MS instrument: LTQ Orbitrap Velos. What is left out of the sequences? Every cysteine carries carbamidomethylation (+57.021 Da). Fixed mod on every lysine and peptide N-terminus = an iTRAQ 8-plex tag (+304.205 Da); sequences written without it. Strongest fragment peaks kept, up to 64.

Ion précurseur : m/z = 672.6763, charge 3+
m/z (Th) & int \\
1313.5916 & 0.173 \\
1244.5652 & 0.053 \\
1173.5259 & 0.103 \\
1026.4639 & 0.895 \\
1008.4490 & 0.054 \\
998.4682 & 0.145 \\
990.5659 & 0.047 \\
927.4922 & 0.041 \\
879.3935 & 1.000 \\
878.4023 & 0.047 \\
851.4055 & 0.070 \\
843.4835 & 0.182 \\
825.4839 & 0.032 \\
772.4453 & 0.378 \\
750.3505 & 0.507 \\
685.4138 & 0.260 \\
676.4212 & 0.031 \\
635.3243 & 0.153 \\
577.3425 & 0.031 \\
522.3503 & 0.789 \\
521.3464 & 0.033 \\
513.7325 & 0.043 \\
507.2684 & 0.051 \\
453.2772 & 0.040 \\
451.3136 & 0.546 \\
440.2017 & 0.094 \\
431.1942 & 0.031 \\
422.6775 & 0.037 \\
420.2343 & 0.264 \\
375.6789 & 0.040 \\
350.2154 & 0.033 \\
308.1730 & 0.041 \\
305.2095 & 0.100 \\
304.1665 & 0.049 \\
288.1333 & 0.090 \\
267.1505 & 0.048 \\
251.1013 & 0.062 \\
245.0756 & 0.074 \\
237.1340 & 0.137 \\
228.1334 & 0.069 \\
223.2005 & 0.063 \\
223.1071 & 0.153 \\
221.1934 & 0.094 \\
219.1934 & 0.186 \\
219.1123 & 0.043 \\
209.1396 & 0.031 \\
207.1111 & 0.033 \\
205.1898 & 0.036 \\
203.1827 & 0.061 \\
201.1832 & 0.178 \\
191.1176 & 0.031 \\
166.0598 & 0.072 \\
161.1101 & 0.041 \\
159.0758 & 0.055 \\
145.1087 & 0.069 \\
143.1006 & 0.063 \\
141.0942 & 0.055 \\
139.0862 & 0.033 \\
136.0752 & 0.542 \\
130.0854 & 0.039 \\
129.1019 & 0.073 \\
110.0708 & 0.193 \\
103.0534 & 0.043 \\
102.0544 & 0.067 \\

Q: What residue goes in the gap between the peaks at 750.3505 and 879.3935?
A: Gap of 129.0430 observed, consistent with residue mass 129.0426 for glutamate (E).

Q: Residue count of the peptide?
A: 12 residues in total.

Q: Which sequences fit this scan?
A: DSQDEFFASYAK
ID confidence: 0.99

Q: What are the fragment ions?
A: {"b5": 879.3935, "b6": 1026.4639, "y2": 522.3503, "y1": 451.3136, "Y immonium": 136.0752, "b4": 750.3505, "y4": 772.4453, "b1": 420.2343, "y3": 685.4138, "y5": 843.4835, "b9-18": 1313.5916, "b3": 635.3243, "int. SY-28": 223.1071, "a6": 998.4682, "b7": 1173.5259, "tag ion": 305.2095, "int. DE": 245.0756, "a5": 851.4055, "E immonium": 102.0544, "int. SY": 251.1013, "int. AS": 159.0758, "b6-18": 1008.4490, "b8": 1244.5652, "b2": 507.2684, "int. FA": 219.1123, "int. FA-28": 191.1176}

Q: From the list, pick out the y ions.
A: y1, y2, y3, y4 and y5.

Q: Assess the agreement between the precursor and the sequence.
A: The theoretical m/z is 672.6772, which gives an error of -1.3 ppm.

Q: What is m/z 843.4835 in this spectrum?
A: m/z 843.4835 is due to y5, that is, the last 5 residues (ASYAK), charge 1+.